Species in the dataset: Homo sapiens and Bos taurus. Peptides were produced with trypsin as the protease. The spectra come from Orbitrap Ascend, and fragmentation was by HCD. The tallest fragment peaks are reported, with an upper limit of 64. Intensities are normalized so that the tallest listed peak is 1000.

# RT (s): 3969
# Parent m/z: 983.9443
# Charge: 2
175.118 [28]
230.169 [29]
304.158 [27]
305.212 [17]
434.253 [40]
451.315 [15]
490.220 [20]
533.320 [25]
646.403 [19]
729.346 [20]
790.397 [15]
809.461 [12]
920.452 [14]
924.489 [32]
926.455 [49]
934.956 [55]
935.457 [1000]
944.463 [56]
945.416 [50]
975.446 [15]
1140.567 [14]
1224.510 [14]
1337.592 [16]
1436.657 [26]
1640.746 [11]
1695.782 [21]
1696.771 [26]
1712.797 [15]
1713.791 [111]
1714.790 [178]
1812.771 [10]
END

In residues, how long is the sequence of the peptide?
14 amino acid residues.

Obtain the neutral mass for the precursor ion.
1965.874 Da, which is the difference m/z − 1.00728 multiplied by 2.

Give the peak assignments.
175.118 y1 | 304.158 y2 | 490.220 y4 | 434.253 b1 | 533.320 b2 | 646.403 b3 | 809.461 b4 | 924.489 b5 | 1140.567 b7 | 729.346 y7-H3PO4 | 945.416 y9-H3PO4 | 934.956 prec-H3PO4^2+ | 305.212 cleaved tag

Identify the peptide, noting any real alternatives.
1. (tmtpro)-EVLYDSEGLS(ph)GEER, probability 98%

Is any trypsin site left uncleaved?
Missed cleavages: none.

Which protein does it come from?
Splicing factor, arginine/serine-rich 19 (SCAF1, Q9H7N4, Homo sapiens), residues 729 to 742.

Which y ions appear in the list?
y1, y2 and y4.

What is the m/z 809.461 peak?
The ion observed at m/z 809.461 is b4. It represents the first 4 residues (EVLY), charge 1+.